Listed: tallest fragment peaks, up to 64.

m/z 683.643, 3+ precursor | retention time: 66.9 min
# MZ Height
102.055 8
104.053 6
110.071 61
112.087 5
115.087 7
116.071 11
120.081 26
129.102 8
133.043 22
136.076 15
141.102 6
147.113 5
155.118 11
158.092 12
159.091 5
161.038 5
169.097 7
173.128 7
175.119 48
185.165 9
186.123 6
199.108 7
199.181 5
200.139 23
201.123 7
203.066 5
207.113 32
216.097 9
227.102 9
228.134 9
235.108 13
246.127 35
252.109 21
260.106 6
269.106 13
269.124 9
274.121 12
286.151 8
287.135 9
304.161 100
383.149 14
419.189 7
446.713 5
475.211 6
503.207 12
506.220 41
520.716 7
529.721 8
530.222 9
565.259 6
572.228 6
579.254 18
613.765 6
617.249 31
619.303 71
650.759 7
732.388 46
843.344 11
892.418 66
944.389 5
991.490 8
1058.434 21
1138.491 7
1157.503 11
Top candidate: SFMHNPETNVC[+57.0215]ILSDER
Match probability: 0.99
Theoretical neutral mass: 2047.9092 Da | Intensity explained: 84% | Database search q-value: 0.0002 | Protein match: BMA-NOAH-1, isoform a (bma-noah-1, A0A0K0J6N4) | Protein positions: 262-278 | Neutral mass: 2047.907 Da | Order taken from the database: S1-F2, M3-H4, P6-E7
Fragment assignments: y1 175.119, y2 304.161, y3 419.189, y4 506.220, y5 619.303, y6 732.388, y7 892.418, y7++ 446.713, y8 991.490, b2 235.108, b4 503.207, b4++ 252.109, b5 617.249, b7 843.344, b8 944.389, b9 1058.434, b9++ 529.721, b10 1157.503, b10++ 579.254, y1-NH3 158.092, y2-H2O 286.151, y2-NH3 287.135, b9-H2O++ 520.716, b11-NH3++ 650.759, a2 207.113, a4 475.211, internal-LS-CO 173.128, internal-PE-CO 199.108, internal-LS 201.123, internal-SD 203.066, internal-TN 216.097, internal-PE 227.102, internal-C[+57.0215]I-CO 246.127, internal-VC[+57.0215] 260.106, internal-MH 269.106, internal-C[+57.0215]I 274.121, internal-MHN 383.149, imm E 102.055, imm M 104.053, imm H 110.071, imm R-NH3 112.087, imm F 120.081, imm C(cam) 133.043, b9++ isotope 530.222

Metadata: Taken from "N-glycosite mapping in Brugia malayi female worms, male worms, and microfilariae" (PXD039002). The biological source of the sample is Brugia malayi. Digestion enzyme: trypsin. MS2 spectra: HCD, acquired on Q Exactive.